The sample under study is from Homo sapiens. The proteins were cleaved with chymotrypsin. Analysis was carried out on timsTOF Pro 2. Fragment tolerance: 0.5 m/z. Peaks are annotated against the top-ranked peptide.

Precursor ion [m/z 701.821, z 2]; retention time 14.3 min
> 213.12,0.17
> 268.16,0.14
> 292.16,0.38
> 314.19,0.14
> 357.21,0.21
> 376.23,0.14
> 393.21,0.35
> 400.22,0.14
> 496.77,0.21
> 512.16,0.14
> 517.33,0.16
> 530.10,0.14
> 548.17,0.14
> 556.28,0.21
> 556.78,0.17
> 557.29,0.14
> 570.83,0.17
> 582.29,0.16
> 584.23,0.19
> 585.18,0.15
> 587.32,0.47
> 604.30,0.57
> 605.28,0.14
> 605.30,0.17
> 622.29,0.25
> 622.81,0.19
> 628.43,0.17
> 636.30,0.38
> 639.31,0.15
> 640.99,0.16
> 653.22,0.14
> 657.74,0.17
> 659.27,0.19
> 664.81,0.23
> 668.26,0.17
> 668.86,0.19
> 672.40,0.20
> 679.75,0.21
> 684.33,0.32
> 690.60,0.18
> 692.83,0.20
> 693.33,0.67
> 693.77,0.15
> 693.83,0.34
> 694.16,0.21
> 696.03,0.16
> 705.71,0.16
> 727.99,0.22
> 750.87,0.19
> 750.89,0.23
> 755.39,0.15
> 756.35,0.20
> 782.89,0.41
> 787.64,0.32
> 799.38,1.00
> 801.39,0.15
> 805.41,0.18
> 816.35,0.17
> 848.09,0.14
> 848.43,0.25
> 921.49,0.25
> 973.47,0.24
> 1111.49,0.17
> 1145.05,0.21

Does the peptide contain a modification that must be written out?
Yes, the peptide has carbamidomethylation on C12.

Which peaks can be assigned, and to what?
y2 +C[Carbamidomethyl]L 292.16
y3 +T 393.21
y5 +PN 604.30
y7 +PD 816.35
y11 2+ 622.81
b6 587.32
b7 +P 684.33
b8 +D 799.38
b11 +PNT 1111.49
b12 2+ +C[Carbamidomethyl] 636.30
precursor-H2O 2+ 692.83
y5 13C 605.28

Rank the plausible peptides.
TGSRANPDPNTC[Carbamidomethyl]L - 0.99

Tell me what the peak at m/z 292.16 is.
Ion: y2. m/z: 292.16. Corresponds to the last 2 residues (CL), charge 1+.

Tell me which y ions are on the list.
y2, y3, y5, y7 and y11.

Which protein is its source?
Transformer-2 protein homolog alpha (TRA2A, Q13595), residues 109 to 121.